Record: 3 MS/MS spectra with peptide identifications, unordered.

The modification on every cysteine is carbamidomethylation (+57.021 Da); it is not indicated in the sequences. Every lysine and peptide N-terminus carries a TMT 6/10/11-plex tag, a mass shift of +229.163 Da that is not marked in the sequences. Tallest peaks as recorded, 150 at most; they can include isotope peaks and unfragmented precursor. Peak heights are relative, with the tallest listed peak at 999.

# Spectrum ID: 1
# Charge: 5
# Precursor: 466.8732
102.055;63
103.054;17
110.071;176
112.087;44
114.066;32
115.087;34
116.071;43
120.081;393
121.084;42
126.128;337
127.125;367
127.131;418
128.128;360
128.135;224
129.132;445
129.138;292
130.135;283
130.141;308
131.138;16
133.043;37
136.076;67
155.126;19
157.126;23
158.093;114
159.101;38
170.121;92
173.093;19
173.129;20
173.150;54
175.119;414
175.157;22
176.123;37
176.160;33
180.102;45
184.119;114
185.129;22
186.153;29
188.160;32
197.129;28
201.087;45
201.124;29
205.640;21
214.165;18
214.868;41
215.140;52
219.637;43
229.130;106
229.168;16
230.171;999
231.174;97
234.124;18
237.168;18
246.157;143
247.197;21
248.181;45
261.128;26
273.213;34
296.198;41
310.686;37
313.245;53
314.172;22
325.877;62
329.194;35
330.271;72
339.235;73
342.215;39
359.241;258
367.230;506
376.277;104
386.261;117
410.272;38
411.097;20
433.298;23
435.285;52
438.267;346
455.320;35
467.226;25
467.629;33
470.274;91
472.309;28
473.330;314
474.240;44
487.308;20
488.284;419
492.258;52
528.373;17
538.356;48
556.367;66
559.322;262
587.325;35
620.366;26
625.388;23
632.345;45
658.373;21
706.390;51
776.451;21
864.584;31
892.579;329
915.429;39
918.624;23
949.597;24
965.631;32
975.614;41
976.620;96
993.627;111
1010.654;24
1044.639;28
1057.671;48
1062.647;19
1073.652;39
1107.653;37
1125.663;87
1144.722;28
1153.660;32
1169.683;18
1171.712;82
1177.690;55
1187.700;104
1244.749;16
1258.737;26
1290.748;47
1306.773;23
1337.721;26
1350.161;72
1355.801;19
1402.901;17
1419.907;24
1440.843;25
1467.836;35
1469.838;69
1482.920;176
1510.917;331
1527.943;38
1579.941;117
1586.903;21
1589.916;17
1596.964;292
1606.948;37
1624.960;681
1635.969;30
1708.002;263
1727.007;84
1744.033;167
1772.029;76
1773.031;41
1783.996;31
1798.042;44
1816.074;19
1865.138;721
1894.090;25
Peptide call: HAPKTCKNFAELAR (99%)
Fragment assignments:
m/z 102.055: imm(E)
m/z 110.071: imm(H)
m/z 112.087: imm(R-NH3)
m/z 120.081: imm(F)
m/z 121.084: imm(F) 13C
m/z 126.128: reporter
m/z 127.125: reporter
m/z 127.131: reporter
m/z 128.128: reporter
m/z 128.135: reporter
m/z 129.132: reporter
m/z 129.138: reporter
m/z 130.135: reporter
m/z 130.141: reporter
m/z 131.138: reporter
m/z 133.043: imm(C(cam))
m/z 158.093: y1-NH3
m/z 173.093: AE-CO internal
m/z 175.119: y1
m/z 176.123: y1 13C
m/z 184.119: b1²⁺
m/z 185.129: LA internal
m/z 201.087: AE internal
m/z 219.637: b2²⁺
m/z 229.130: y2-NH3
m/z 230.171: whole tag
m/z 231.174: whole tag 13C
m/z 246.157: y2
m/z 314.172: AEL internal
m/z 339.235: a1
m/z 342.215: y3-NH3
m/z 359.241: y3
m/z 367.230: b1
m/z 410.272: a2
m/z 438.267: b2
m/z 455.320: PK internal
m/z 470.274: y4-H2O
m/z 472.309: KN internal
m/z 488.284: y4
m/z 538.356: PKT-H2O internal
m/z 556.367: PKT internal
m/z 559.322: y5
m/z 632.345: CKN internal
m/z 706.390: y6
m/z 864.584: a4
m/z 892.579: b4
m/z 965.631: a5
m/z 975.614: b5-H2O
m/z 993.627: b5
m/z 1073.652: PKTCK internal
m/z 1125.663: a6
m/z 1153.660: b6
m/z 1177.690: y8
m/z 1187.700: PKTCKN internal
m/z 1337.721: y9
m/z 1482.920: a7
m/z 1510.917: b7
m/z 1596.964: a8
m/z 1606.948: b8-H2O
m/z 1624.960: b8
m/z 1744.033: a9
m/z 1772.029: b9
m/z 1773.031: b9 13C

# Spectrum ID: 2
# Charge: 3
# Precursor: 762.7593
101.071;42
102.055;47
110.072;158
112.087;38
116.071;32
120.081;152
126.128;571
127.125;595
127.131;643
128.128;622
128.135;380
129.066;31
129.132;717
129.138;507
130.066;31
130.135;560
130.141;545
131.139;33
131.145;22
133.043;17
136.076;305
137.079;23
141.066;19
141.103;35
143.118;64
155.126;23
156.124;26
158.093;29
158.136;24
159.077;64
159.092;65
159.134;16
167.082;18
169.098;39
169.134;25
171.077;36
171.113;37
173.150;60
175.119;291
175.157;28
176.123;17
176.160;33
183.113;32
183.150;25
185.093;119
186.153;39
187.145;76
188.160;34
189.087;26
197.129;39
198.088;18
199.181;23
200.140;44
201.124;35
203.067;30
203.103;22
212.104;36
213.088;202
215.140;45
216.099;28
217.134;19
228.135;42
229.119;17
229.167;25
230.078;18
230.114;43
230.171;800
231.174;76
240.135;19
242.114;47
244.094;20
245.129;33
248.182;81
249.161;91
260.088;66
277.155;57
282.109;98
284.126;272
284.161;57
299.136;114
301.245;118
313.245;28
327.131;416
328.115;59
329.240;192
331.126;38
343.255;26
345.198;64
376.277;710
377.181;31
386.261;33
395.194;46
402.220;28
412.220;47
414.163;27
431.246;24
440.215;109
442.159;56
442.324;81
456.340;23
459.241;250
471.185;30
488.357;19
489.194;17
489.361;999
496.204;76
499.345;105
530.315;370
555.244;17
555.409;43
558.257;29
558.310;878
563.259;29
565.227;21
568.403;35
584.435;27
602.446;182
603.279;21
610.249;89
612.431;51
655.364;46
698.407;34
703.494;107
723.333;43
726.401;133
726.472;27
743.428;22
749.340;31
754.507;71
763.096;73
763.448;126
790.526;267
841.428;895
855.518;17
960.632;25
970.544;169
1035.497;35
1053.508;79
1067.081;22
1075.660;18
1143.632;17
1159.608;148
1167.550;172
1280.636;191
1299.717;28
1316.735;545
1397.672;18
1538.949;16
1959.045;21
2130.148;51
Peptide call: VLGLNEDPLKWWSDR (90%)
Fragment assignments:
m/z 102.055: imm(E)
m/z 112.087: imm(R-NH3)
m/z 126.128: reporter
m/z 127.125: reporter
m/z 127.131: reporter
m/z 128.128: reporter
m/z 128.135: reporter
m/z 129.132: reporter
m/z 129.138: reporter
m/z 130.135: reporter
m/z 130.141: reporter
m/z 131.139: reporter
m/z 131.145: reporter
m/z 158.093: y1-NH3
m/z 159.092: imm(W)
m/z 175.119: y1
m/z 176.123: y1 13C
m/z 230.171: whole tag
m/z 231.174: whole tag 13C
m/z 301.245: a1
m/z 329.240: b1
m/z 377.181: y3
m/z 442.324: b2
m/z 499.345: b3
m/z 563.259: y4
m/z 584.435: a4
m/z 612.431: b4
m/z 726.472: b5
m/z 749.340: y5
m/z 855.518: b6
m/z 970.544: b7
m/z 1143.632: precursor²⁺
m/z 1299.717: y8-NH3
m/z 1316.735: y8

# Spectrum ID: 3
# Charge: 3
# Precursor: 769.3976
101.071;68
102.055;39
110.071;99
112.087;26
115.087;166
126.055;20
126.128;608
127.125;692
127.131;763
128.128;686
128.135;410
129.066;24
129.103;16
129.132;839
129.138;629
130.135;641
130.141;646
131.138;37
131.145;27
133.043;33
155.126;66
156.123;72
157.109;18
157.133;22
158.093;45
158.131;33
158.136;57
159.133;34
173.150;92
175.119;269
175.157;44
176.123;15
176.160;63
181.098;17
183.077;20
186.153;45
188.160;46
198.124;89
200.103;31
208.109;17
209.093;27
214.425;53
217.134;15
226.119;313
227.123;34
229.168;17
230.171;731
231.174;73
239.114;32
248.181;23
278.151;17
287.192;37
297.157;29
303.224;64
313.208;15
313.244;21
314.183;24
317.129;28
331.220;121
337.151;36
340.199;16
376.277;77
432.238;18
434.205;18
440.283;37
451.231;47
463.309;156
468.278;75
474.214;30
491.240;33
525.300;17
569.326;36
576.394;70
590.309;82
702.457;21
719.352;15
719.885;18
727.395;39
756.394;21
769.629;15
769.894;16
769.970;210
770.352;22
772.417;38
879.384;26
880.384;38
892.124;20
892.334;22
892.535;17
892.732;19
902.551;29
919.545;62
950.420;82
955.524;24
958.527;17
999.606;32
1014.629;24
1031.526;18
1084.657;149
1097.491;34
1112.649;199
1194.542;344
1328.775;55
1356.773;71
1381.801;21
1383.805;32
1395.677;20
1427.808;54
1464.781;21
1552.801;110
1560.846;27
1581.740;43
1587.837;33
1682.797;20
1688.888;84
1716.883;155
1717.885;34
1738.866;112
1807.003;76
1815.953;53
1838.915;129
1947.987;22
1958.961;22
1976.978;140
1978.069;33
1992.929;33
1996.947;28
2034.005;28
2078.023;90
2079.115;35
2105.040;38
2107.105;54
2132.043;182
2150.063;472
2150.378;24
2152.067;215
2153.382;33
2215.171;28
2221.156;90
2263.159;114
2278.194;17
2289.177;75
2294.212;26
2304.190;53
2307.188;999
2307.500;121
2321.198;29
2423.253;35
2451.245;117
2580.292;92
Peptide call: THTGEKPFACEVCGVR (99%)
Fragment assignments:
m/z 102.055: imm(E)
m/z 110.071: imm(H)
m/z 112.087: imm(R-NH3)
m/z 126.128: reporter
m/z 127.125: reporter
m/z 127.131: reporter
m/z 128.128: reporter
m/z 128.135: reporter
m/z 129.132: reporter
m/z 129.138: reporter
m/z 130.135: reporter
m/z 130.141: reporter
m/z 131.138: reporter
m/z 131.145: reporter
m/z 133.043: imm(C(cam))
m/z 157.109: y1-H2O
m/z 158.093: y1-NH3
m/z 175.119: y1
m/z 176.123: y1 13C
m/z 230.171: whole tag
m/z 231.174: whole tag 13C
m/z 303.224: a1
m/z 314.183: y3-NH3
m/z 317.129: VCG internal
m/z 331.220: b1
m/z 440.283: a2
m/z 468.278: b2
m/z 474.214: y4-NH3
m/z 491.240: y4
m/z 569.326: b3
m/z 590.309: y5
m/z 719.352: y6
m/z 879.384: y7
m/z 950.420: y8
m/z 1084.657: a6
m/z 1097.491: y9
m/z 1112.649: b6
m/z 1194.542: y10
m/z 1328.775: a8
m/z 1356.773: b8
m/z 1427.808: b9
m/z 1587.837: b10
m/z 1688.888: a11
m/z 1716.883: b11
m/z 1717.885: b11 13C
m/z 1815.953: b12
m/z 1838.915: y14
m/z 1958.961: b13-NH3

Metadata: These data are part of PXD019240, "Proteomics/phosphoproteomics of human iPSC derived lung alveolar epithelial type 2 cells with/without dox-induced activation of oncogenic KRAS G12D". The sample comes from Homo sapiens. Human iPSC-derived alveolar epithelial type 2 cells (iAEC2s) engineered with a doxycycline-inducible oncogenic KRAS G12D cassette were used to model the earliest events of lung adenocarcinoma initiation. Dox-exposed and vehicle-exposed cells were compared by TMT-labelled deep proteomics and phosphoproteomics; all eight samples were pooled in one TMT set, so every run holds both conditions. Proteolysis was carried out with trypsin. Spectrometer: Q Exactive HF-X. Fragment peaks have been charge-reduced to 1+ wherever their charge could be determined.